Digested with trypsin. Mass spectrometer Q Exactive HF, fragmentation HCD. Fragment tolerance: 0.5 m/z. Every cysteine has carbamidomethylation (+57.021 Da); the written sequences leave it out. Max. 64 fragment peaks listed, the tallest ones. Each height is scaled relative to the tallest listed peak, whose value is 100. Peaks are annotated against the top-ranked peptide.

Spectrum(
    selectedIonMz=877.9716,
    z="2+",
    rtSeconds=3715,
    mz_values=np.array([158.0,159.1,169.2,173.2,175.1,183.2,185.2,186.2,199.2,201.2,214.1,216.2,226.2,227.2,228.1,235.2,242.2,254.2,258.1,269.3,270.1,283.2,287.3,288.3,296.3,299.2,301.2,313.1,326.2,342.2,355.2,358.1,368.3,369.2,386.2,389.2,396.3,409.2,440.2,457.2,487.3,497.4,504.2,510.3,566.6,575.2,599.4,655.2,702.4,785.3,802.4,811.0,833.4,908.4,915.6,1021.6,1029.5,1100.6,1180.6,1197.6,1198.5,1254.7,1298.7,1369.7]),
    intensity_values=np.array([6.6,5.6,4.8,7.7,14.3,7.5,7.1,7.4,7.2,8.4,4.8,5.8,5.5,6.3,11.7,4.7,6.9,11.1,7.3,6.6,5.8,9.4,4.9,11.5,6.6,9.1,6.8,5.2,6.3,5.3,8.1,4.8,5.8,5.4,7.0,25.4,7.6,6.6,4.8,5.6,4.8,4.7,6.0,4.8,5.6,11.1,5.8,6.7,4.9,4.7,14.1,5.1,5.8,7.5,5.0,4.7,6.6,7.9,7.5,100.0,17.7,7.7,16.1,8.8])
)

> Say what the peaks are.
  158.0 y1-NH3
  175.1 y1
  254.2 b3-H2O
  258.1 y2-H2O
  358.1 a4
  368.3 b4-H2O
  386.2 b4
  389.2 y3
  440.2 b5-NH3
  457.2 b5
  487.3 y4-NH3
  504.2 y4
  575.2 y5
  599.4 y11 2+
  655.2 b7
  785.3 y7-NH3
  802.4 y7
  915.6 y8
  1029.5 y9
  1100.6 y10
  1197.6 y11
  1198.5 y11 M+1
  1298.7 y12
  1369.7 y13

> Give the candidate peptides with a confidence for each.
ASINATPANINLADLTR
Confidence: secure

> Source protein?
Transcription elongation factor SPT6 (SUPT6H, Q7KZ85), residues 1534 to 1550.

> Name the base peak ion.
m/z 1197.6 represents y11, namely the last 11 residues (PANINLADLTR), charge 1+.

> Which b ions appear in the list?
b4, b5 and b7.

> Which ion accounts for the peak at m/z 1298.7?
For m/z 1298.7, the assignment is y12: the last 12 residues (TPANINLADLTR), charge 1+.